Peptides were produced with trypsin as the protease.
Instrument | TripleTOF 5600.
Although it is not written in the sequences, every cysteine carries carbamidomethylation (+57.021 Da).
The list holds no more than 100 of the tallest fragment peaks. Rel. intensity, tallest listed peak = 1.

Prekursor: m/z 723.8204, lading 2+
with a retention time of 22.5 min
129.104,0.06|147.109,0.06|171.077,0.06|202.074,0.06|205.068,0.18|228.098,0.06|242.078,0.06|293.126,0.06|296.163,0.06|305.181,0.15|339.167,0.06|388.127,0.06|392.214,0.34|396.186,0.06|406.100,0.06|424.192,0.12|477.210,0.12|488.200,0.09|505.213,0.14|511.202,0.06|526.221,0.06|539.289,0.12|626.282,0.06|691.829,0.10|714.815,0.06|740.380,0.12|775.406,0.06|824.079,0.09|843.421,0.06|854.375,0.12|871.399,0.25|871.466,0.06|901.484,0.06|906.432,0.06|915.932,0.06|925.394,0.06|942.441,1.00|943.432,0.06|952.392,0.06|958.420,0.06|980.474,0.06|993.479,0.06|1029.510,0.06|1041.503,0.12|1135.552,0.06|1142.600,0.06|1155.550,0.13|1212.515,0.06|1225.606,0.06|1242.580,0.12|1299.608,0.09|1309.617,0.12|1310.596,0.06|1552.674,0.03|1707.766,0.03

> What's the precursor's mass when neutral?
1445.626 Da, obtained as 2 × (m/z − 1.00728).

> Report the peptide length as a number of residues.
14 residues.

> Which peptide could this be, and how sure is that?
1. M(+15.99)GSNVAMNSFSTGK: confident, 99%

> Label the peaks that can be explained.
| m/z | ion |
|---|---|
| 942.44 | y9 |
| 392.21 | y4 |
| 871.40 | y8 |
| 205.07 | b2 |
| 305.18 | y3 |
| 505.21 | b5 |
| 1155.55 | y11 |
| 854.38 | y8-NH3 |
| 539.29 | y5 |
| 1041.50 | y10 |
| 1242.58 | y12 |
| 691.83 | parent-CH4SO^2+ |
| 1299.61 | y13 |
| 388.13 | b4-H2O |
| 714.82 | parent-H2O^2+ |
| 129.10 | y1-H2O |
| 228.10 | b3-CH4SO |
| 925.39 | y9-NH3 |

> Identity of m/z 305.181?
You are looking at y3 at m/z 305.181, which corresponds to the last 3 residues (TGK), charge 1+.

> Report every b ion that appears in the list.
b2 and b5.

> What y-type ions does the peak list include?
y3, y4, y5, y8, y9, y10, y11, y12 and y13.

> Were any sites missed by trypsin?
No, none.